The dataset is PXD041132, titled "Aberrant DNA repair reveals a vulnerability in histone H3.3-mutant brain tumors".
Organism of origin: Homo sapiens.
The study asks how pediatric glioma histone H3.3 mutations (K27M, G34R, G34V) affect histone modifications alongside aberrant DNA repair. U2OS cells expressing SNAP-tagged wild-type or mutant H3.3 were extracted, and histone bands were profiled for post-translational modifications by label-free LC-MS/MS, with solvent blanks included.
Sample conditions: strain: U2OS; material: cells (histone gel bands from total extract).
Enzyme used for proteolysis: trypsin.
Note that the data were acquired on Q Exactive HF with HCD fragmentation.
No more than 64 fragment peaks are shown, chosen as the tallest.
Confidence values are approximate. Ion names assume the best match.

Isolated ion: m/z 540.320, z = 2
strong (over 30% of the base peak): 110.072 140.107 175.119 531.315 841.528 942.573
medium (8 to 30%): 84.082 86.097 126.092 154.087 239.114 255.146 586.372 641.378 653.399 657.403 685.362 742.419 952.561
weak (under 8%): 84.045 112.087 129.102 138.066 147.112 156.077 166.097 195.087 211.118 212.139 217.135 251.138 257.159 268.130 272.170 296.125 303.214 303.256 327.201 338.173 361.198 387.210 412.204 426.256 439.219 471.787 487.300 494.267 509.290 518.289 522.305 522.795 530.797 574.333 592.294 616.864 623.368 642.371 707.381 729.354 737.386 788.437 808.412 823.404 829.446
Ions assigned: 531.315 [parent-H2O++], 110.072 [H immonium], 841.528 [y7], 942.573 [y8], 175.119 [y1], 239.114 [b2], 657.403 [y6], 586.372 [y5], 471.787 [y8++], 211.118 [a2], 707.381 [b6], 112.087 [R-NH3 immonium], 788.437 [b7-H2O], 487.300 [y4], 494.267 [b4], 257.159 [y2-NH3]
Leading candidate: HTK[Propionyl]AVNVVR (0.90)
Elemental formula: C47H82N16O13
Theoretical neutral mass: 1078.6247 Da
Matched intensity: 55%
Bonds covered: 7 of 8
Protein: Chromatin assembly factor 1 subunit B (CHAF1B, Q13112)
Protein's organism: Homo sapiens
Order not shown by the fragments: none